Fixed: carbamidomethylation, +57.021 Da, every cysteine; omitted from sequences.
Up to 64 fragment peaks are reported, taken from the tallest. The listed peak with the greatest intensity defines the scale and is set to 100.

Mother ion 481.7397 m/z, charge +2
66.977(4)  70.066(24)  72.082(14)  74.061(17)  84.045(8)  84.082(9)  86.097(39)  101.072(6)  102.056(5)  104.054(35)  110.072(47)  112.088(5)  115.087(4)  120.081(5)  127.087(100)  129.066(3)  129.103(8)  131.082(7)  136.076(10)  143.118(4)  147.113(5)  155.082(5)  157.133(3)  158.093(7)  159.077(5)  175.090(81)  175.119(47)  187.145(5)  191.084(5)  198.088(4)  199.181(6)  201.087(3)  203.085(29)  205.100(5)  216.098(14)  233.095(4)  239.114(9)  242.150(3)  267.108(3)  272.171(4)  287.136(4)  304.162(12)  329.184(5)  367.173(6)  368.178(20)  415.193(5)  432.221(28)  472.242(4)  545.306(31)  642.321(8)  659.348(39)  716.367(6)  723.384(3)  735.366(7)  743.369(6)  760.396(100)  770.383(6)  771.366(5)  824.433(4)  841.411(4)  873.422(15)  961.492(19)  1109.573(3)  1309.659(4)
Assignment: AMTNLQER 0.99
Mods: none; Formula: C38H67N13O14S; Error: -0.3 ppm; Share of listed intensity explained: 59%; Cleavages seen: 6 of 7; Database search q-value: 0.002; Termini: one end was not made by the enzyme; Order not shown by the fragments: A1-M2
Identified fragments: 175.119 [y1]; 304.162 [y2]; 432.221 [y3]; 545.306 [y4]; 659.348 [y5]; 760.396 [y6]; 203.085 [b2]; 158.093 [y1-NH3]; 287.136 [y2-NH3]; 415.193 [y3-NH3]; 642.321 [y5-NH3]; 743.369 [y6-NH3]; 873.422 [y7-H2O]; 175.090 [a2]; 198.088 [int(TN-H2O)]; 205.100 [int(MT-CO)]; 216.098 [int(TN)]; 233.095 [int(MT)]; 242.150 [int(LQ)]; 329.184 [int(TNL)]; 74.061 [imm T]; 84.045 [imm E-H2O]; 86.097 [imm L/I]; 101.072 [imm Q]; 102.056 [imm E]; 104.054 [imm M]; 112.088 [imm R-NH3]

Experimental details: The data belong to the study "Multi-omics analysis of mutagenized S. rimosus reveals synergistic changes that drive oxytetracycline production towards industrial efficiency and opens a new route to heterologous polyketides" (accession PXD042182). The specimen is from Streptomyces rimosus subsp. rimosus. Experimental condition: material: cells. Protein digestion was performed with trypsin. The data come from Q Exactive HF. Where isotope peaks gave a fragment's charge, it was converted to its singly charged m/z.